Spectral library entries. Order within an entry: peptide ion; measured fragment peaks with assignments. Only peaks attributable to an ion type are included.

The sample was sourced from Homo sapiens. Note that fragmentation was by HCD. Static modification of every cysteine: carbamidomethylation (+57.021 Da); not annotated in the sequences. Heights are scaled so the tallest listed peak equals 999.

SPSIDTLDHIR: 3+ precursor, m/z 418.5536
110.071 164 "immonium H"; 157.097 720 "a2"; 157.109 27 "y1-18"; 167.081 27 "b2-18"; 173.128 999 "int(SI-28)";
175.119 322 "y1"; 183.113 52 "int(SI-18)"; 185.092 483 "b2"; 187.144 76 "int(TL-28)"; 189.087 56 "int(DT-28)";
201.123 294 "int(SI)"; 213.134 164 "y3(2+)"; 215.139 26 "int(TL)"; 217.081 95 "int(DT)"; 223.155 30 "int(HI-28)";
229.118 60 "int(ID)"; 251.149 76 "int(HI)"; 253.093 26 "int(DH)"; 254.113 82 "b3-18"; 270.647 98 "y4(2+)";
272.124 73 "b3"; 288.202 225 "y2"; 312.155 29 "int(IDT-18)"; 316.151 88 "int(SID)"; 327.190 83 "y5(2+)";
330.168 42 "int(IDT)"; 366.179 40 "int(LDH)"; 368.707 53 "y6-18(2+)"; 377.714 214 "y6(2+)"; 389.543 764 "y10(3+)";
408.234 23 "y3-17"; 412.553 70 "prec-18(3+)"; 413.202 103 "int(PSID)"; 425.261 496 "y3"; 426.219 52 "y7-18(2+)";
435.226 335 "y7(2+)"; 491.770 167 "y8(2+)"; 500.234 26 "b5"; 514.250 69 "int(PSIDT)"; 523.262 71 "y4-17";
526.278 128 "y9-18(2+)"; 535.284 438 "y9(2+)"; 540.287 679 "y4"; 583.269 50 "b6-18"; 583.812 86 "y10(2+)";
584.317 92 "y10(2+) M+1"; 653.372 271 "y5"; 754.419 385 "y6"; 851.437 134 "y7-18"; 869.446 888 "y7";
982.538 53 "y8"; 1069.568 53 "y9"
Confidence: 0.99

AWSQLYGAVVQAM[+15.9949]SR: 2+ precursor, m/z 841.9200
136.077 58 "immonium Y"; 175.120 69 "y1"; 262.154 30 "y2"; 311.174 29 "int(SQL-18)"; 329.184 70 "int(SQL)";
405.217 33 "int(QLY)"; 409.185 36 "y3"; 480.225 185 "y4"; 492.247 41 "int(SQLY)"; 544.284 46 "y5-64";
569.266 41 "b5-17"; 608.289 271 "y5"; 643.360 135 "y6-64"; 707.354 454 "y6"; 732.353 45 "b6-17";
806.424 331 "y7"; 813.465 63 "y8-64"; 870.484 486 "y9-64"; 877.459 239 "y8"; 916.474 70 "y9-18";
934.484 999 "y9"; 1033.552 539 "y10-64"; 1097.548 950 "y10"; 1146.629 260 "y11-64"; 1210.638 380 "y11"
Confidence: 0.90

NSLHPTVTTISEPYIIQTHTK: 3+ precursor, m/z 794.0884
110.072 181 "immonium H"; 129.102 27 "y1-18"; 136.076 66 "immonium Y"; 147.113 42 "y1"; 183.113 62 "int(SL-18)";
185.092 27 "int(TT-18)"; 187.144 58 "int(TI-28)"; 189.087 35 "int(SE-28)"; 199.072 79 "int(SE-18)"; 201.124 32 "int(SL)";
202.082 47 "b2"; 203.103 34 "int(TT)"; 215.140 30 "int(TI)"; 217.082 103 "int(SE)"; 233.129 382 "int(PY-28)";
235.118 31 "int(HP)"; 239.114 75 "int(TH)"; 248.161 122 "y2"; 261.124 393 "int(PY)"; 280.166 32 "int(PTV-18)";
298.176 32 "int(PTV)"; 314.134 59 "int(SEP)"; 315.167 46 "b3"; 367.211 49 "y3-18"; 374.208 189 "int(PYI)";
385.218 169 "y3"; 416.720 52 "b8-18(2+)"; 424.231 86 "a4"; 425.723 30 "b8(2+)"; 452.226 361 "b4";
467.244 270 "b9-18(2+)"; 468.256 80 "y4-18"; 476.250 61 "b9(2+)"; 486.268 234 "y4"; 502.283 37 "y8(2+)";
523.786 97 "b10-18(2+)"; 532.791 49 "b10(2+)"; 541.805 97 "y9-18(2+)"; 550.809 787 "y9(2+)"; 567.301 133 "b11-18(2+)";
576.307 96 "b11(2+)"; 596.315 75 "y5-18"; 597.304 88 "y5-17"; 606.326 64 "y10-18(2+)"; 614.326 271 "y5";
631.827 61 "b12-18(2+)"; 632.324 65 "b12-18(2+) M+1"; 650.333 45 "b6"; 689.357 40 "b13(2+)"; 709.400 57 "y6-18";
716.402 29 "int(PYIIQT)"; 727.410 534 "y6"; 731.384 57 "b7-18"; 749.394 177 "b7"; 822.481 55 "y7-18";
832.431 123 "b8-18"; 840.495 396 "y7"; 850.443 148 "b8"; 933.480 374 "b9-18"; 951.491 332 "b9";
965.022 31 "y17(2+)"; 1003.558 211 "y8"; 1046.563 122 "b10-18"; 1064.575 136 "b10"; 1082.602 103 "y9-18";
1100.611 999 "y9"; 1151.608 80 "b11"; 1229.657 65 "y10"; 1252.658 30 "a12"; 1262.642 145 "b12-18";
1280.652 285 "b12"; 1298.681 30 "y11-18"; 1316.687 180 "y11"
Confidence: 0.90
Close rivals: SNLHPTVTTISEPYIIQTHTK 0.10

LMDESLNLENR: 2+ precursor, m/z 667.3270
175.119 221 "y1"; 217.083 50 "int(ES)"; 217.137 692 "a2"; 219.080 39 "int(MD-28)"; 245.077 185 "int(DE)";
245.132 172 "b2"; 247.076 47 "int(MD)"; 272.136 162 "y2-17"; 289.163 381 "y2"; 360.161 198 "b3";
418.206 188 "y3"; 531.290 281 "y4"; 628.309 63 "y5-17"; 645.336 462 "y5"; 758.421 224 "y6";
845.454 378 "y7"; 956.487 52 "y8-18"; 957.479 66 "y8-17"; 974.491 369 "y8"; 1072.508 80 "y9-17";
1089.520 999 "y9"
Confidence: 0.99